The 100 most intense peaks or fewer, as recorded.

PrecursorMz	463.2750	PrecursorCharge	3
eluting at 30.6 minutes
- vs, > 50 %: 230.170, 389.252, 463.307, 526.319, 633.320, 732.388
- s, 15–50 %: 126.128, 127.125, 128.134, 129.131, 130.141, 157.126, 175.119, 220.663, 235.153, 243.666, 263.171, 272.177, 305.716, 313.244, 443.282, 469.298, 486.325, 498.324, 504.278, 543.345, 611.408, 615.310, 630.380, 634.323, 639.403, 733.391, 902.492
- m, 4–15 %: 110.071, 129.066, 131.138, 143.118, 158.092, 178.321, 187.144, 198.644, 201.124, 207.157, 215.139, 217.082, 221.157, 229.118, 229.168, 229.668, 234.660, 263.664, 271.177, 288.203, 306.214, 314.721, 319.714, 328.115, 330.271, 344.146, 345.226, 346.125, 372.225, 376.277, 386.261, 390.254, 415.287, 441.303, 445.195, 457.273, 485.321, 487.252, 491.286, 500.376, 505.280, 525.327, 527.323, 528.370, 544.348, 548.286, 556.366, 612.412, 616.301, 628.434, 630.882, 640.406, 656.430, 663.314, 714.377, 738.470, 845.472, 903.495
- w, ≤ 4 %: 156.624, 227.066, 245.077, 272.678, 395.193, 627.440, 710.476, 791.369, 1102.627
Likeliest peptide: QK[TMT6plex]GLVEDTLR
Confidence in the match: 99%
PTMs: a TMT 6/10/11-plex tag on K2
Bond coverage: 9 of 9
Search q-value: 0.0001
Protein match: Plectin (PLEC, Q15149)
Peak labels: 175.119 y1; 288.203 y2; 389.252 y3; 504.278 y4; 633.320 y5; 732.388 y6; 845.472 y7; 902.492 y8; 630.380 y9++; 486.325 b2; 243.666 b2++; 543.345 b3; 272.177 b3++; 656.430 b4; 158.092 y1-NH3; 271.177 y2-NH3; 372.225 y3-NH3; 487.252 y4-NH3; 615.310 y5-H2O; 714.377 y6-H2O; 469.298 b2-NH3; 234.660 b2-H2O++; 235.153 b2-NH3++; 526.319 b3-NH3; 263.171 b3-H2O++; 263.664 b3-NH3++; 639.403 b4-NH3; 319.714 b4-H2O++; 738.470 b5-NH3; 491.286 b7-H2O++; 628.434 a4; 457.273 prec-H2O+++; 187.144 internal TL-CO; 201.124 internal VE-CO; 215.139 internal TL; 217.082 internal DT; 227.066 internal ED-H2O; 229.118 internal VE; 245.077 internal ED; 328.115 internal EDT-H2O; 344.146 internal VED; 346.125 internal EDT; 415.287 internal K[TMT6plex]G; 445.195 internal VEDT; 528.370 internal K[TMT6plex]GL; 627.440 internal K[TMT6plex]GLV; 230.170 intact tag; 126.128 tag reporter; 127.125 tag reporter; 128.134 tag reporter; 129.131 tag reporter; 130.141 tag reporter; 131.138 tag reporter; 272.678 b3++ iso1; 390.254 y3 iso1; 505.280 y4 iso1; 527.323 b3-NH3 iso1; 544.348 b3 iso1; 630.882 y9++ iso1; 634.323 y5 iso1; 640.406 b4-NH3 iso1; 733.391 y6 iso1; 903.495 y8 iso1

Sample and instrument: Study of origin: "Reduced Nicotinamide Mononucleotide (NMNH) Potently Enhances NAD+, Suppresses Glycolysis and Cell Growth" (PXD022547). The sample under study is from Homo sapiens. Digestion protease: trypsin. Acquisition details: instrument Orbitrap Fusion Lumos, fragmentation HCD.